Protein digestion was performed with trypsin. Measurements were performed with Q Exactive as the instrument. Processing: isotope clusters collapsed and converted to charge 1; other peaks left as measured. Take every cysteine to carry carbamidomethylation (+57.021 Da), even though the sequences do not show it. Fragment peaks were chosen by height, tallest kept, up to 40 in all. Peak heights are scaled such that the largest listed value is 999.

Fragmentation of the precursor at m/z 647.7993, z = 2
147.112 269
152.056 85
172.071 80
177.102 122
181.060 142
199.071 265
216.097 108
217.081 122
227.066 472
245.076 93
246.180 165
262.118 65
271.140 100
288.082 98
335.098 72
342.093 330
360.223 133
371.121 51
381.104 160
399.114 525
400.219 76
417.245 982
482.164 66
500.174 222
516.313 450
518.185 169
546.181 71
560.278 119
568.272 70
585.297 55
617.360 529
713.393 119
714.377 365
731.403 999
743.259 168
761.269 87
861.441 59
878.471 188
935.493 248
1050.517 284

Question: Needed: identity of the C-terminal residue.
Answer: K, lysine.

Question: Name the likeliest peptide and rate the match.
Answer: EDDGFNTVGNVK, secure

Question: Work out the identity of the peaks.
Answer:
y7 731.403
y4 417.245
y6 617.360
b4-H2O 399.114
b2-H2O 227.066
y5 516.313
y7-NH3 714.377
b3-H2O 342.093
y10 1050.517
y1 147.112
y9 935.493
y8 878.471
y2 246.180
y3 360.223
a2 217.081
y7-H2O 713.393
int NT 216.097
int VGN 271.140
int DDG 288.082
b2 245.076
b7-H2O 761.269
int GN 172.071
y4-NH3 400.219
b5-H2O 546.181
int FN 262.118
y8-NH3 861.441

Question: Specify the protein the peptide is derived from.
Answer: 26S rRNA (cytosine-C(5))-methyltransferase nsun-1 (nsun-1, Q9TYV5), residues 616 to 627.

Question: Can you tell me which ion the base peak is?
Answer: It is y7 at m/z 731.403: the last 7 residues (NTVGNVK), charge 1+.

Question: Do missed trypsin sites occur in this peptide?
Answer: Zero missed sites.